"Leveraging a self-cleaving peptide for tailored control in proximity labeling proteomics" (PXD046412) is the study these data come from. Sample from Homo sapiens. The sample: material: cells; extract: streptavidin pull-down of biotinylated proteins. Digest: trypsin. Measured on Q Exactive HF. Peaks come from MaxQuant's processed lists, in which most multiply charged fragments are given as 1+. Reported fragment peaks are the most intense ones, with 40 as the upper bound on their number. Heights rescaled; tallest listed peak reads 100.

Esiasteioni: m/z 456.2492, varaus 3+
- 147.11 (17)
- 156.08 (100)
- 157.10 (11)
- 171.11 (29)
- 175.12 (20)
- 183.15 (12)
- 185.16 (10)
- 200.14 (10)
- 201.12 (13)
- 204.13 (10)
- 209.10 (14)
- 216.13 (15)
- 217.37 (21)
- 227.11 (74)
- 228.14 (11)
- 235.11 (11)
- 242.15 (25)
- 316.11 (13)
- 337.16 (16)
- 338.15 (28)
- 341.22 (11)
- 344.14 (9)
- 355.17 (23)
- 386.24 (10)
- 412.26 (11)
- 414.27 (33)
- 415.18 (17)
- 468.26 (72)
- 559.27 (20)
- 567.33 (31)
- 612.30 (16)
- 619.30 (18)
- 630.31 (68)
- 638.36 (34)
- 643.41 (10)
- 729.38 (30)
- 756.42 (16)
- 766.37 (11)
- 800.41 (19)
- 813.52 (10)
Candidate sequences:
1. SKVDEAVAVLQAH	very strong, 99%
Elemental formula: C59H99N17O20 | Theoretical neutral mass: 1365.7252 Da | Precursor error: +0.4 ppm | Cleavages seen: 9 of 12 | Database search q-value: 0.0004 | Measured neutral mass: 1365.726 Da | Order not fixed by the main ion series: S1-K2, V3-E5
Peak assignments: y1 = 156.08 | int(AV) = 171.11 | y2-H2O = 209.10 | b2 = 216.13 | y2 = 227.11 | int(LQ) = 242.15 | int(DEA) = 316.11 | y3-H2O = 337.16 | y3-NH3 = 338.15 | int(VLQ) = 341.22 | int(VDE) = 344.14 | y3 = 355.17 | int(AVLQ) = 412.26 | int(VDEA) = 415.18 | y4 = 468.26 | b5 = 559.27 | y5 = 567.33 | b6-H2O = 612.30 | b6 = 630.31 | y6 = 638.36 | b7 = 729.38 | b8 = 800.41